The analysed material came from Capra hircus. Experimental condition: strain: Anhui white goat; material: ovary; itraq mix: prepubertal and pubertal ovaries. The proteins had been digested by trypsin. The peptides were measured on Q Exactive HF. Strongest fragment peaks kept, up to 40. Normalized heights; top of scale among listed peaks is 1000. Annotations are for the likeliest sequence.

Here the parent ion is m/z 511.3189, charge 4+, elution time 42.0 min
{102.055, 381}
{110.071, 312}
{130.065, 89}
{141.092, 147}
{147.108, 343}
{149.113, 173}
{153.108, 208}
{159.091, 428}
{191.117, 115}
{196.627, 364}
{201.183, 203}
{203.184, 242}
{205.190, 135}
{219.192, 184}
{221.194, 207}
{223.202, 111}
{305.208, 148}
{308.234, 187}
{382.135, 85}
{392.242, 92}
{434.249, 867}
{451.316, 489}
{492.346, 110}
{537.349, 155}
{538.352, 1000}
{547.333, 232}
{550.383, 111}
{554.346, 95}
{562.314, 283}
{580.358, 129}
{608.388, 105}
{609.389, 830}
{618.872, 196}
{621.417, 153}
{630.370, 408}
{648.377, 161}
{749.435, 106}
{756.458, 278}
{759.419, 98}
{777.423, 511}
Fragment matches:
- 102.055: imm E
- 434.249: b1
- 451.316: y1
- 554.346: b4^2
- 562.314: b2
- 580.358: y2
- 618.872: b5^2
Peptide matches:
#1 (itraq8)-EQIK(itraq8)ELIEK(itraq8) - 99%
Molecular formula: C71[13C]21H160N21[15N]3O26; Monoisotopic mass: 2041.2551 Da; Precursor mass error: -4.2 ppm; Source protein: TSC22 domain family protein 1 (TSC22D1, A0A452EC52); Organism: Capra hircus; Observed mass: 2041.246 Da